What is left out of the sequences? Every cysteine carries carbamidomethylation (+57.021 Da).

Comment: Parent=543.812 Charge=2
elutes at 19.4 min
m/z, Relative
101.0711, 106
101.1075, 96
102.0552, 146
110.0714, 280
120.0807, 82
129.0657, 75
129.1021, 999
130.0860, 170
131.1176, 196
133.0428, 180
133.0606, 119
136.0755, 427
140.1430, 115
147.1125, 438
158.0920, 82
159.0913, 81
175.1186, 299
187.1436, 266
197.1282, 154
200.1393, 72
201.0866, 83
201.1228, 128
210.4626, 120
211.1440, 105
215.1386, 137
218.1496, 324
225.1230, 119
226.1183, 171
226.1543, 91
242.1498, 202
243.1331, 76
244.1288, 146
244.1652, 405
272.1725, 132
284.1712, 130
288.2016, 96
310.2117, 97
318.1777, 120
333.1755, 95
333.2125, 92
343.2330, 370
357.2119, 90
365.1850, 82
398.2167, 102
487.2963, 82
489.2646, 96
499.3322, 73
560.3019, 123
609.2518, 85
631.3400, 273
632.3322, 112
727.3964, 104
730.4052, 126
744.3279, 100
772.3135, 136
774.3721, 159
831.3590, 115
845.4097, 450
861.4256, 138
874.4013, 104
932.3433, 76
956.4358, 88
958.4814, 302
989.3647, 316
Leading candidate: KDLVAAGVDAK (confidence 0.99)
Modifications: none
Share of listed intensity explained: 32%
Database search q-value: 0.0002
What each peak is: 101.11 [a1], 129.10 [y1-H2O], 130.09 [y1-NH3], 147.11 [y1], 200.14 [y2-H2O], 201.12 [y2-NH3], 218.15 [y2], 226.12 [b2-H2O], 242.15 [int(VAA)], 244.13 [b2], 333.18 [y3], 357.21 [b3], 489.26 [y5], 560.30 [y6], 631.34 [y7], 730.41 [y8]

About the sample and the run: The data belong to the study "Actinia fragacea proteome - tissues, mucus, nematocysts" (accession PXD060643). The sample was taken from Actinia fragacea. Conditions of this sample: material: nematocysts; extract: SDT buffer protein extract, trypsin digest. enzyme=trypsin. Instrument for these spectra: Q Exactive HF.